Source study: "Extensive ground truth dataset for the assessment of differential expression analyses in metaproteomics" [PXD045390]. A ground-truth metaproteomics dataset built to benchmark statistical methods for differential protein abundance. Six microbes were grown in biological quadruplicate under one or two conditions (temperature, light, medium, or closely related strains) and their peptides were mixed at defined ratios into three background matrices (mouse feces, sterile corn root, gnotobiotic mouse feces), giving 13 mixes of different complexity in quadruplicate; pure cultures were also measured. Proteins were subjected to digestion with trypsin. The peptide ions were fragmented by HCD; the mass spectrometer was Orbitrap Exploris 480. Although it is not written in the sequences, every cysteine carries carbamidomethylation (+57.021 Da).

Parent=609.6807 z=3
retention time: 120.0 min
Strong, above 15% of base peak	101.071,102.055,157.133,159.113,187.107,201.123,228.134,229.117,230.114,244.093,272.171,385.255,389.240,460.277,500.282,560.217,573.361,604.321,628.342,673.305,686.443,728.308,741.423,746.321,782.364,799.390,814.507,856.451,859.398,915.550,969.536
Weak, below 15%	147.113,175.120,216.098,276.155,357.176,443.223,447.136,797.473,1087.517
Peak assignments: 147.113 -> y1, 276.155 -> y2, 389.240 -> y3, 460.277 -> y4, 573.361 -> y5, 686.443 -> y6, 814.507 -> y7, 915.550 -> y8, 228.134 -> b2, 443.223 -> b4, 799.390 -> b7, 797.473 -> y7-NH3, 782.364 -> b7-NH3, 357.176 -> INE internal, 101.071 -> imm(Q), 102.055 -> imm(E)
Peptide call: LNSQINELTQLLALEK
Posterior probability: 99%
Mass error: +2.9 ppm
Intensity explained: 32%
Bond coverage: 11 of 15
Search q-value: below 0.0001
Precursor neutral mass: 1826.020 Da